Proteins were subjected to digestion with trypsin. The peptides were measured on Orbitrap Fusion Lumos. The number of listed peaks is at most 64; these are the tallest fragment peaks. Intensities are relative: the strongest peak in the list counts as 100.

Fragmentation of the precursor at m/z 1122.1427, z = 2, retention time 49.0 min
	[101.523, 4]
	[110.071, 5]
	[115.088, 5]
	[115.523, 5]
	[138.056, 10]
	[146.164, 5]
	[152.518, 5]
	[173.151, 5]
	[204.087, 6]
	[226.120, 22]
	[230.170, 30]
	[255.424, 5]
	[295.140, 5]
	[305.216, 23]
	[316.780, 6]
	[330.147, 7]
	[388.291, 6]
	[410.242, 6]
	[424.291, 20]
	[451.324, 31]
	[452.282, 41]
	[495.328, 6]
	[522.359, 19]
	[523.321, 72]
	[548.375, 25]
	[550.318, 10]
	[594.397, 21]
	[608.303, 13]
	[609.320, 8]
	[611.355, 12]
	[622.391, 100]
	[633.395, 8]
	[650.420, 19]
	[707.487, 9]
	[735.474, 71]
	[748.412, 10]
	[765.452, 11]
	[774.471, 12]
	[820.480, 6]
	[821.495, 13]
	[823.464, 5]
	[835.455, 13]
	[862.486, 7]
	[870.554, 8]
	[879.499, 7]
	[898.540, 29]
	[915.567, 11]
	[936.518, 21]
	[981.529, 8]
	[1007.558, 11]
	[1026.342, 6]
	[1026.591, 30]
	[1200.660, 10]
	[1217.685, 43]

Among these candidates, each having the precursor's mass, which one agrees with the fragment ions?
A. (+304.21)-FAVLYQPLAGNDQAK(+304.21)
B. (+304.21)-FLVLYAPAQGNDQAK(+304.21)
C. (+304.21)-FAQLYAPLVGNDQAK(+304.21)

A: (+304.21)-FAVLYQPLAGNDQAK(+304.21).

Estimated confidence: very strong
Fragment annotation:
ion	m/z
y1+ +K(+304.21)	451.32
y2+ +A	522.36
y3+ +Q	650.42
y4+ +D	765.45
y5+ +N	879.50
y6+ +G	936.52
y7+ +A	1007.56
y9+ +PL	1217.69
b1+ +(+304.21)-F	452.28
b2+ +A	523.32
b3+ +V	622.39
b4+ +L	735.47
b5+ +Y	898.54
b6+ +Q	1026.59
y3-NH3+	633.40
y4-NH3+	748.41
y9-NH3+	1200.66
a1+	424.29
a2+	495.33
a3+	594.40
int. QP	226.12
int. QPLA	410.24
tag ion	305.22